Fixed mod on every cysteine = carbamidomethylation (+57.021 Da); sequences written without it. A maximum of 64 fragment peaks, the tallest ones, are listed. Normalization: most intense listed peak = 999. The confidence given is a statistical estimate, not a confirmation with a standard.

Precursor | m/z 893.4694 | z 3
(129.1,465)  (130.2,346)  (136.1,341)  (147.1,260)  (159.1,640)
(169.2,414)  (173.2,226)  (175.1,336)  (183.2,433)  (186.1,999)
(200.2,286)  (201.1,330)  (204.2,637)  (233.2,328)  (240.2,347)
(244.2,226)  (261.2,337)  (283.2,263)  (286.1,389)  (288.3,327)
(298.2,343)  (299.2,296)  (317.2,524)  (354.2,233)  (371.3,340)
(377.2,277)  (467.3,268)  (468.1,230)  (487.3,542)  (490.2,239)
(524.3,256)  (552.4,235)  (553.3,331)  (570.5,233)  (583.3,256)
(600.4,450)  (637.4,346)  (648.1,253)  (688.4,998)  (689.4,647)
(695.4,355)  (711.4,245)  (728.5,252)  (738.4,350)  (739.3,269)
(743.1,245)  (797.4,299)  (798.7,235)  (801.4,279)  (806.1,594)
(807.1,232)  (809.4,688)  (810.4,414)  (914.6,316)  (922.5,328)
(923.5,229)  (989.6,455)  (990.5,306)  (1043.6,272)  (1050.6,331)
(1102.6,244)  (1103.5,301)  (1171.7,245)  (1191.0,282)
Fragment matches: 147.1: y1, 204.2: y2, 317.2: y3, 487.3: y5, 244.2: y5 2+, 600.4: y6, 728.5: y7, 914.6: y8, 1043.6: y9, 1171.7: y11, 1191.0: y22 2+, 186.1: b2, 1050.6: b9, 129.1: y1-H2O, 711.4: y7-NH3, 695.4: b6-H2O, 583.3: y6-NH3 or y17-H2O 3+, 809.4: b7-NH3 or b16-H2O 2+, 159.1: imm W
Interpretation: GQLDIWLSHESGLAGAEWQLGLLGK
Match confidence: 99%
Molecular formula: C122H188N32O36
Calculated monoisotopic mass: 2677.3864 Da
Error: -0.0 ppm
Observed mass: 2677.386 Da

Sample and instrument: Sample: Mycolicibacterium smegmatis. Sample conditions: material: whole cells; medium: Middlebrook 7H9; time: mid-exponential phase (OD600 0.8); genotype: wild type. Proteins were digested with trypsin. The mass spectrometer used for acquisition was Orbitrap Fusion. Fragment tolerance: 0.5 m/z.